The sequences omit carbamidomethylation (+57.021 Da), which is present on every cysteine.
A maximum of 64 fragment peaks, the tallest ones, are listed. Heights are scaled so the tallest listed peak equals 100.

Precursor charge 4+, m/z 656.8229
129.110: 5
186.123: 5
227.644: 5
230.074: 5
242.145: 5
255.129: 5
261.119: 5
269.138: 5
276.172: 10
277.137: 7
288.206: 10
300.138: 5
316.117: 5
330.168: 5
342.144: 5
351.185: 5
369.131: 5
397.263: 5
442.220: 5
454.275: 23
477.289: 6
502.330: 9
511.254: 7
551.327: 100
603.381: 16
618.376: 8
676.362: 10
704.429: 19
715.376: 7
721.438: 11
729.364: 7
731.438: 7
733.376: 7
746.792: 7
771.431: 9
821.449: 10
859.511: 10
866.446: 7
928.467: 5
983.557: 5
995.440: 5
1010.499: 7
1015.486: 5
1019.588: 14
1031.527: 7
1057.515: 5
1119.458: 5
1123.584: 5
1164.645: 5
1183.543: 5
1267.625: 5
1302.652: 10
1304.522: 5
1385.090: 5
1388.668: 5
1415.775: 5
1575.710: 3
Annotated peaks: {"imm R": 129.11, "y2+": 288.21, "y4+": 502.33, "y5+": 603.38, "y6+": 704.43, "b6+": 729.36, "y14++": 731.44, "b13++": 746.79, "y9+": 1019.59}
ID: TFHETLNCCGSNALTTLTTTILR (prob. 90%)
Mods: only the fixed ones
Elemental formula: C110H182N32O38S2
Calculated mass: 2623.2734 Da
Precursor error: -4.2 ppm
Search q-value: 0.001
Precursor neutral mass: 2623.262 Da
Order taken from the database: T1-L6, N7-C9, G10-A13, T15-L17, T20-I21, L22-R23

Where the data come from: Protein digestion was performed with trypsin.